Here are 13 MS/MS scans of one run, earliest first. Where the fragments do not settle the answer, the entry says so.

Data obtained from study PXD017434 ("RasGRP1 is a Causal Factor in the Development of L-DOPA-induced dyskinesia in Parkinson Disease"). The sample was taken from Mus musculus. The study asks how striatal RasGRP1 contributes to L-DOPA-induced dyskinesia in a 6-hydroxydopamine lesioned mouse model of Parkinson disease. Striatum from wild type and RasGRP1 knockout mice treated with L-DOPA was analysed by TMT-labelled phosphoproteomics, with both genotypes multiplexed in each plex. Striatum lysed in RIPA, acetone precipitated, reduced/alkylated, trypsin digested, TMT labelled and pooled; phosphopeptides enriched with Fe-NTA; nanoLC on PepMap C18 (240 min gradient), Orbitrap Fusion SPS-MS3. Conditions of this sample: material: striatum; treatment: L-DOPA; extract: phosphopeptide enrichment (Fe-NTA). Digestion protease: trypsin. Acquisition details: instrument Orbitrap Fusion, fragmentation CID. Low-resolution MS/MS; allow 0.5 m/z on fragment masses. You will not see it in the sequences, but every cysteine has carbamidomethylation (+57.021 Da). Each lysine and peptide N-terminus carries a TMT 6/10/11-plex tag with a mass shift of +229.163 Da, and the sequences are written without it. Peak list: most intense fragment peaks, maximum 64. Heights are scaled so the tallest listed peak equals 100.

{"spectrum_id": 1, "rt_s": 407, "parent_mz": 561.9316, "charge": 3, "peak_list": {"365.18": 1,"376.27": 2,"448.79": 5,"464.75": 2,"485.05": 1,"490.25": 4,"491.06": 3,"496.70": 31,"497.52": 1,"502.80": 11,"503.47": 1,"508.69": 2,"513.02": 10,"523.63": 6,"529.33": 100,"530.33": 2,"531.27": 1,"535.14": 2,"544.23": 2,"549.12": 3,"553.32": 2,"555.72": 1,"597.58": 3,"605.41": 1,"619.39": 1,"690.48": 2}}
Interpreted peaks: 529.33 is precursor-98(3+), 490.25 is y3, 549.12 is b7-98(2+)
Peptide call: HRS[Phospho]HS[Phospho]AEGGK [0.65]
Observed mass: 1682.773 Da

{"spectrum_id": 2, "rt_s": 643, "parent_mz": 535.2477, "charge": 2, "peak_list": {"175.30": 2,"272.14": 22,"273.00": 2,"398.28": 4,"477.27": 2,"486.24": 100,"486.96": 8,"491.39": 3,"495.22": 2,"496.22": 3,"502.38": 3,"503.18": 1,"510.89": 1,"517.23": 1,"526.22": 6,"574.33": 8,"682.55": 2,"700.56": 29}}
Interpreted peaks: 486.24 is precursor-98(2+), 700.56 is b6-98, 272.14 is y2, 574.33 is b4, 526.22 is precursor-18(2+), 398.28 is y4-98, 496.22 is y4
Peptide call: ATGDGS[Phospho]PR [0.55]
Observed mass: 1068.481 Da

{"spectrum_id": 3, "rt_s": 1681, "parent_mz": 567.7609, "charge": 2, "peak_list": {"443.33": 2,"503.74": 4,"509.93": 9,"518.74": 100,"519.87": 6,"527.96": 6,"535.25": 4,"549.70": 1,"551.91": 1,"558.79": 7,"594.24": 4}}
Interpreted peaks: 518.74 is precursor-98(2+), 558.79 is precursor-18(2+), 594.24 is y5, 443.33 is b3-98
Peptide call: GSS[Phospho]FQSGR [0.25]; else GS[Phospho]SFQSGR [0.20]
Observed mass: 1133.507 Da

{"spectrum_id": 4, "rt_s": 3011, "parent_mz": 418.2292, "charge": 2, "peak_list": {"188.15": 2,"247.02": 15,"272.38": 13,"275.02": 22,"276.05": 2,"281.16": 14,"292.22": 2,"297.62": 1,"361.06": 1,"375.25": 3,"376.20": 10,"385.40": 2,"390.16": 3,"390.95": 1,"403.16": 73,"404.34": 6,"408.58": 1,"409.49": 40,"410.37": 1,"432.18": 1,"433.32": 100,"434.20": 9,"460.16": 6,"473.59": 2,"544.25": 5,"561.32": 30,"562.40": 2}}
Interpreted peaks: no ion series assigned
Peptide call: unidentified
Observed mass: 834.444 Da

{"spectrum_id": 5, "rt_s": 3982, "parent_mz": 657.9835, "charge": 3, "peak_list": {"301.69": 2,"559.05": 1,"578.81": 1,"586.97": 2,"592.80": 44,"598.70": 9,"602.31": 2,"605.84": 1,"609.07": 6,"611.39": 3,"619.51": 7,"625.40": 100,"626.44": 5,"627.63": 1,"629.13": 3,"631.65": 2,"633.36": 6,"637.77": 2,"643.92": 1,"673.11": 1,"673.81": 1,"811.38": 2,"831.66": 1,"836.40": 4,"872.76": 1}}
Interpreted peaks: no ion series assigned
Peptide call: unidentified
Observed mass: 1970.929 Da

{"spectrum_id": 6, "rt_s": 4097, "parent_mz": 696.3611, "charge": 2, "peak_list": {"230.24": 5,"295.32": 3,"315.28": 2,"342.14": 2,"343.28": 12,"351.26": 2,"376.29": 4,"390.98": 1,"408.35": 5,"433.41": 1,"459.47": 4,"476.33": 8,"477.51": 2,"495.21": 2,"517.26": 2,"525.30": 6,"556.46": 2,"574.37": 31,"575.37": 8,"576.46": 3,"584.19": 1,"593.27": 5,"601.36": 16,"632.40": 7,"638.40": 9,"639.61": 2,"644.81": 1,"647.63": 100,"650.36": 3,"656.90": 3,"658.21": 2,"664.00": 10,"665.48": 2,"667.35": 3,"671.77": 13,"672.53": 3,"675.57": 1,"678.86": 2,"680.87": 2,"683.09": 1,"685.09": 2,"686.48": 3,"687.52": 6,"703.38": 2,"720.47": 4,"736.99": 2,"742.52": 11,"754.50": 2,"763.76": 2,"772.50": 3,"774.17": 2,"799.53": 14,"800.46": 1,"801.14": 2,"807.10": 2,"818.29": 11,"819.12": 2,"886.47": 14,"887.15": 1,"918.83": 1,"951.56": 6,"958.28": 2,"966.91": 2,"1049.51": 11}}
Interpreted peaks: no ion series assigned
Peptide call: no peptide assigned
Observed mass: 1390.708 Da

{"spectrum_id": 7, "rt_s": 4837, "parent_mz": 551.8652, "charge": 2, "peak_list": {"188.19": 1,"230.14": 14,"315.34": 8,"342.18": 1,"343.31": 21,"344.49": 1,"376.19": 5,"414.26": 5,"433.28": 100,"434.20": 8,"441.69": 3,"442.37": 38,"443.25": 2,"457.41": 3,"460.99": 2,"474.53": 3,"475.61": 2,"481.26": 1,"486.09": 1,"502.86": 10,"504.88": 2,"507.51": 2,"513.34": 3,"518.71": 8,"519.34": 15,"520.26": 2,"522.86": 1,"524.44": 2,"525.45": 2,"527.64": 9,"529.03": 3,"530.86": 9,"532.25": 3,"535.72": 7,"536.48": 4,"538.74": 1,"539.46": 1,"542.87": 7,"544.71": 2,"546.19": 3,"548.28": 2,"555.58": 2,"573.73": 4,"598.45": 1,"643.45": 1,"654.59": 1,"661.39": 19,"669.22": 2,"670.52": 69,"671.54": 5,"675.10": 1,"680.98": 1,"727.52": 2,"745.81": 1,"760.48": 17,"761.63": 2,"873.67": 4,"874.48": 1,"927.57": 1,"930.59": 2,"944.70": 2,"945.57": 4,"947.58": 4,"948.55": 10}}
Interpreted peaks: no ion series assigned
Peptide call: no confident match
Observed mass: 1101.716 Da

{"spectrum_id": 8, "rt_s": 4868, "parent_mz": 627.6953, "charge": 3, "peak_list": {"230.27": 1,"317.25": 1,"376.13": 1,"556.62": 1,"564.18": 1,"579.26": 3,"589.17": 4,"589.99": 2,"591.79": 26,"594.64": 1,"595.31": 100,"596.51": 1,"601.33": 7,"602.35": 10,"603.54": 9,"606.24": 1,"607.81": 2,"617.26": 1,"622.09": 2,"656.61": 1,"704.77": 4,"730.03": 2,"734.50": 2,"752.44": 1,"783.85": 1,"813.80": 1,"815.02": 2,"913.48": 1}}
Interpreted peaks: 595.31 is precursor-98(3+), 591.79 is b7-98(2+), 602.35 is y3, 704.77 is b9-98(2+)
Peptide call: SPIEVKS[Phospho]PEK [0.75]
Observed mass: 1880.064 Da

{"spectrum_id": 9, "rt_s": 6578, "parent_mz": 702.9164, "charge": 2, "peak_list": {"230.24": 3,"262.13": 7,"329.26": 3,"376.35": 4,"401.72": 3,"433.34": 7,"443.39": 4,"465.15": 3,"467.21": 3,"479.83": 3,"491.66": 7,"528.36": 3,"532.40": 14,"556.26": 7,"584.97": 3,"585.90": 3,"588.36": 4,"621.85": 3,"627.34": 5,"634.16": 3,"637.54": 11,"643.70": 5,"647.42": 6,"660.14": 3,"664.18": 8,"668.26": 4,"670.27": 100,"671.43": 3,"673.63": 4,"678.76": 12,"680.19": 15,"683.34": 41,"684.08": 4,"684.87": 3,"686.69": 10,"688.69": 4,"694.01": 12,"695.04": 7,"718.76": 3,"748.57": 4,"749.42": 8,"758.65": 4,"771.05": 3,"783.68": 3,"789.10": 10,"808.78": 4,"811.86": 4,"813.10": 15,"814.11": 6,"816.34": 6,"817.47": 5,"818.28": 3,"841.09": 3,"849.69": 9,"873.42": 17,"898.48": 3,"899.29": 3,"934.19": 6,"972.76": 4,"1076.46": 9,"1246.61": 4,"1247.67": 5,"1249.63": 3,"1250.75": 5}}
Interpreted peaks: 873.42 is b6, 532.40 is y3, 694.01 is precursor-18(2+), 849.69 is y6, 1076.46 is y8, 556.26 is b3, 433.34 is y2, 647.42 is y4, 627.34 is b4, 376.35 is y1, 972.76 is b7, 443.39 is b2, 758.65 is b5, 329.26 is b1, 528.36 is a3
Peptide call: VNLAMDVGK [0.95]
Elemental formula: C56[13C]8H111N13[15N]2O17S | Precursor error: -2.1 ppm | Intensity explained: 22% | Observed mass: 1403.818 Da

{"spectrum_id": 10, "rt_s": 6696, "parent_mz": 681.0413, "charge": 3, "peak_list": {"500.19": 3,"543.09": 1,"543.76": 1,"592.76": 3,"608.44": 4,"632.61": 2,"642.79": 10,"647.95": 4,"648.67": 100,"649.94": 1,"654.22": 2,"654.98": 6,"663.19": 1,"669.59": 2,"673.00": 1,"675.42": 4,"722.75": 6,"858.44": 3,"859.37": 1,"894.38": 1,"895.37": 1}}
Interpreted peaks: 648.67 is precursor-98(3+), 722.75 is y11(2+), 608.44 is y9(2+), 858.44 is y8, 500.19 is b3-98, 859.37 is y8 isotope
Peptide call: SNS[Phospho]VEKPVSSLLSR [0.40]; else S[Phospho]NSVEKPVSSLLSR [0.30]
Observed mass: 2040.102 Da

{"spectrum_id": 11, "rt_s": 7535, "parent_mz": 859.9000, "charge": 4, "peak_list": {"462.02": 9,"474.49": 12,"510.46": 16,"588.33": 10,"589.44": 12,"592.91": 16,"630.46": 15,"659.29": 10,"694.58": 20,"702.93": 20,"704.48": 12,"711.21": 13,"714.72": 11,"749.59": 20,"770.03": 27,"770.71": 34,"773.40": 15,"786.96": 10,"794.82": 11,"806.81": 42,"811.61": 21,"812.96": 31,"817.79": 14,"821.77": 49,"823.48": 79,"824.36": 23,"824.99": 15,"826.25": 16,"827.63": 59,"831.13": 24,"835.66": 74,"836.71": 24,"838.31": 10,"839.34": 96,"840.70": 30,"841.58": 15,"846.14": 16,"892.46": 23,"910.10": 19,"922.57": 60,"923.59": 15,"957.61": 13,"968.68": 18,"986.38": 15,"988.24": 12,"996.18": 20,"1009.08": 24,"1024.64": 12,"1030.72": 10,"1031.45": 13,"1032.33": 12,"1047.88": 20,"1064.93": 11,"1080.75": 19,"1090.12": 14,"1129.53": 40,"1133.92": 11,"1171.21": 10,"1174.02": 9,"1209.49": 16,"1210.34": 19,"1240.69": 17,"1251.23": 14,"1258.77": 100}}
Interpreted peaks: no ion series assigned
Peptide call: none found
Observed mass: 3435.571 Da

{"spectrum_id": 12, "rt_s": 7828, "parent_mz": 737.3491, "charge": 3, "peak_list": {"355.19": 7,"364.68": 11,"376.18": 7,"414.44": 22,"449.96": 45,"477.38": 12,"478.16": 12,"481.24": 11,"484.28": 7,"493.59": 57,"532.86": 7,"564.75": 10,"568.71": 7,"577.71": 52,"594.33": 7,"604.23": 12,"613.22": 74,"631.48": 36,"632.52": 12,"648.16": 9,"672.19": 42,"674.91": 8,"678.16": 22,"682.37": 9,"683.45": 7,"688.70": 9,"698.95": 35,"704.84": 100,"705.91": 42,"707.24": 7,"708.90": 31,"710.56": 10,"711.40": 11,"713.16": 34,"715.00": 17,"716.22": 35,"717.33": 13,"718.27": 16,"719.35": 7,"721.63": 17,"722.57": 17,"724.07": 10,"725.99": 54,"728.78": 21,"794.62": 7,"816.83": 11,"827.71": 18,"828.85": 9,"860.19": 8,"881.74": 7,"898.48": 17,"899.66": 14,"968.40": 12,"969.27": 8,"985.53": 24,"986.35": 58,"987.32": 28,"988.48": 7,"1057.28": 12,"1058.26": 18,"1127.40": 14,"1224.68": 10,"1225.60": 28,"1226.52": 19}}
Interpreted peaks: no ion series assigned
Peptide call: unassigned
Observed mass: 2209.025 Da

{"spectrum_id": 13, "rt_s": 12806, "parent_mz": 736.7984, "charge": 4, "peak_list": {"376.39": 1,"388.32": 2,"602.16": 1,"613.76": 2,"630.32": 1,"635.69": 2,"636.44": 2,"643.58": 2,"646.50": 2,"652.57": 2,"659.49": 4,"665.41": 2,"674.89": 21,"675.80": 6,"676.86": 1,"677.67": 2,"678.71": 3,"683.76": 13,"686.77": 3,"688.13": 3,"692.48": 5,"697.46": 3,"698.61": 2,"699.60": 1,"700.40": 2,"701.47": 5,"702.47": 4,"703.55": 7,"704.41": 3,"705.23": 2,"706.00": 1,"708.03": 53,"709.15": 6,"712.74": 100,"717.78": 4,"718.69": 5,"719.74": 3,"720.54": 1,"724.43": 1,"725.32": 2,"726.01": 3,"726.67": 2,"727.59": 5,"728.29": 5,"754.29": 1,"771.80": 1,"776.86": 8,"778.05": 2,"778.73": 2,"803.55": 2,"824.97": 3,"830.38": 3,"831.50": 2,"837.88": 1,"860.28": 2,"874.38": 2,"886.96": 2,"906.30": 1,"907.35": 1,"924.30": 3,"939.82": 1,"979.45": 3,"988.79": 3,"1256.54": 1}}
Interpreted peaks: no ion series assigned
Peptide call: not identified
Observed mass: 2943.164 Da